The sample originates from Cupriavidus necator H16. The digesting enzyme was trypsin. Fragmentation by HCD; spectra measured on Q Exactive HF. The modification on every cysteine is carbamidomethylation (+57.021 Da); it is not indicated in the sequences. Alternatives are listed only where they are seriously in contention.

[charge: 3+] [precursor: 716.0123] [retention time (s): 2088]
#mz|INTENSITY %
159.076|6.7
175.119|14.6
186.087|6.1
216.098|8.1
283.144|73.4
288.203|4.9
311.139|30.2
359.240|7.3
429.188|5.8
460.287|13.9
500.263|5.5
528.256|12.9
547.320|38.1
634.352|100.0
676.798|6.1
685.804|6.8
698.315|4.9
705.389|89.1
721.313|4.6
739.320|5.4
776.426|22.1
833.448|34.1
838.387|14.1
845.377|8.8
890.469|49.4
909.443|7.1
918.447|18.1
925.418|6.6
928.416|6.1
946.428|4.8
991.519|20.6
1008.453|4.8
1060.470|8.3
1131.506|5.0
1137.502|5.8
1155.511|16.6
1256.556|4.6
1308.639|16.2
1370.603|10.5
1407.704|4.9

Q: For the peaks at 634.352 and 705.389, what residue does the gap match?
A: The residue mass of alanine (A) is 71.037, which matches the gap of 71.037.

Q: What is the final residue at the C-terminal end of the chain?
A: Arginine, R.

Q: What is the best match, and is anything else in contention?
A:
1) YFFGSHVSTETGGAASSTAIR (99%)

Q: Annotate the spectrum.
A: internal TG (159.076); y1+ (175.119); internal GGA (186.087); internal TGG (216.098); a2+ (283.144); y2+ (288.203); b2+ (311.139); y3+ (359.240); internal FGSH (429.188); y4+ (460.287); y5+ (547.320); y6+ (634.352); b13-H2O++ (676.798); b13++ (685.804); y7+ (705.389); b6+ (739.320); y8+ (776.426); y9+ (833.448); b7+ (838.387); y10+ (890.469); y19-H2O++ (909.443); y19++ (918.447); b8+ (925.418); y11+ (991.519); b9-H2O+ (1008.453); b10-H2O+ (1137.502); b10+ (1155.511); b11+ (1256.556); y14+ (1308.639); b13+ (1370.603); y15+ (1407.704)

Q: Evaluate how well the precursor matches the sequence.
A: The error is +1.1 ppm, given a calculated m/z of 716.0115.

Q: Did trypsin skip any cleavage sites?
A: None present.

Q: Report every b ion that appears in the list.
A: b2, b6, b7, b8, b10, b11 and b13.

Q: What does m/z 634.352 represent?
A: m/z: 634.352 | Ion: y6+ | Description: the last 6 residues (SSTAIR), charge 1+